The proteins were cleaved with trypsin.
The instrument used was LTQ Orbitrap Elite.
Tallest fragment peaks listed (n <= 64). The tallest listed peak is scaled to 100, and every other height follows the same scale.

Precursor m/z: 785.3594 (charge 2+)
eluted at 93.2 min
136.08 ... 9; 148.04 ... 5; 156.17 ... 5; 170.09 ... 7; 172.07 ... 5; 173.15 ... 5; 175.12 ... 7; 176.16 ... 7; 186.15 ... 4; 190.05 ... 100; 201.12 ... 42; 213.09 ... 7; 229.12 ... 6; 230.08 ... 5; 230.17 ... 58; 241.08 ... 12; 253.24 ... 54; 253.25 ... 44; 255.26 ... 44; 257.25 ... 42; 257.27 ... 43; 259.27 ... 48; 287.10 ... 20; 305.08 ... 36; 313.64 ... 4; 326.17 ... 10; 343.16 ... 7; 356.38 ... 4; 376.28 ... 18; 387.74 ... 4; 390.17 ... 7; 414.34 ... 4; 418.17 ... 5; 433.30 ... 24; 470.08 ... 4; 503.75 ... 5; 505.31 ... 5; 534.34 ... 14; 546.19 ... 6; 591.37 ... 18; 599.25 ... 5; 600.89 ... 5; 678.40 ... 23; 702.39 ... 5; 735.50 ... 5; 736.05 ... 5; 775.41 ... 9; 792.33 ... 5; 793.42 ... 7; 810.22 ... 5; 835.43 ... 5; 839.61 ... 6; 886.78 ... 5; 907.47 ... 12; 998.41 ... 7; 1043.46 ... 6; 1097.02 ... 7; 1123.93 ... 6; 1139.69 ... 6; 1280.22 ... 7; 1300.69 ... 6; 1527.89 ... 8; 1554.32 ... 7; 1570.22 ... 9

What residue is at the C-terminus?
K (lysine).

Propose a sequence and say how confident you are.
(ac)-M(ox)DINMNDSGTGK(tmt)
P(correct): 0.99

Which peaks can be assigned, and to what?
376.28	y1 +K(tmt)
433.30	y2 +G
534.34	y3 +T
591.37	y4 +G
678.40	y5 +S
793.42	y6 +D
907.47	y7 +N
190.05	b1 +(ac)-M(ox)
305.08	b2 +D
418.17	b3 +I
775.41	y6-H2O
241.08	b2-CH4SO
599.25	b5-CH4SO
390.17	a3
343.16	int DIN
230.17	cleaved tag

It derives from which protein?
Uncharacterized protein (MGAL_10B003552, A0A8B6D8M5), residues 1 to 12.

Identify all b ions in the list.
b1, b2 and b3.